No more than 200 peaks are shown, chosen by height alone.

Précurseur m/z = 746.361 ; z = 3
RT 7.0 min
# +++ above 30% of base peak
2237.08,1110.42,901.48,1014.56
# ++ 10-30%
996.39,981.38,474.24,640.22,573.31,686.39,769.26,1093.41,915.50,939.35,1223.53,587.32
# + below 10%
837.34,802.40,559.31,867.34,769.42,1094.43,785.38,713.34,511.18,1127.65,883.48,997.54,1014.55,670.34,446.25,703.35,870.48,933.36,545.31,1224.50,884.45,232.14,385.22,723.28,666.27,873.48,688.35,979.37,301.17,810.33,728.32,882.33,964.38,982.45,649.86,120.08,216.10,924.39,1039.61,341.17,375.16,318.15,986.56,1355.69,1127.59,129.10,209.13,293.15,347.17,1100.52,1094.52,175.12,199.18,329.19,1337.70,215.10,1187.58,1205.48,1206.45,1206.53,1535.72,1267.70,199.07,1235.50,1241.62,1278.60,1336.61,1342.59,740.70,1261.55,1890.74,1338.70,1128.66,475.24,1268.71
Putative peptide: VPGYGVITNIINGGLEC[+305.0682]GR [0.90]
Modified residues: glutathionylation on C17 | Chemical formula: C94H153N27O32S2 | Calculated mass: 2236.0616 Da | Share of listed intensity explained: 64% | Precursor neutral mass: 2236.061 Da | Stretches of unproven order: P2-G5, T8-N9
Peak labels: {"175.12": "y1", "232.14": "y2", "640.22": "y3", "769.26": "y4", "882.33": "y5", "939.35": "y6", "996.39": "y7", "1110.42": "y8", "1223.53": "y9", "1336.61": "y10", "713.34": "y18^3", "474.24": "b5", "573.31": "b6", "686.39": "b7", "901.48": "b9", "1014.56": "b10", "1127.65": "b11", "979.37": "y7-17", "1093.41": "y8-17", "769.42": "b8-18", "883.48": "b9-18", "884.45": "b9-17", "997.54": "b10-17", "1337.70": "b14-18", "545.31": "a6", "873.48": "a9", "986.56": "a10", "740.70": "p-17^3", "2237.08": "p", "216.10": "int TN", "587.32": "int PGYGVI", "1128.66": "b11 13C", "1338.70": "b14-18 13C"}

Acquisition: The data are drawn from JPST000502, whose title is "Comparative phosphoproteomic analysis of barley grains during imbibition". Embryos from imbibed half-grains were extracted in 8 M urea, digested with Lys-C and trypsin, and SDB-XC desalted. Phosphopeptides were enriched by HAMMOC titania tips and analysed by LC-MS/MS on a TripleTOF 5600. Conditions of this sample: organism: Hordeum vulgare; strain: Golden Promise; material: embryo; extract: phosphopeptide enrichment (HAMMOC, titania). Digestion protease: trypsin. Which instrument? TripleTOF 5600.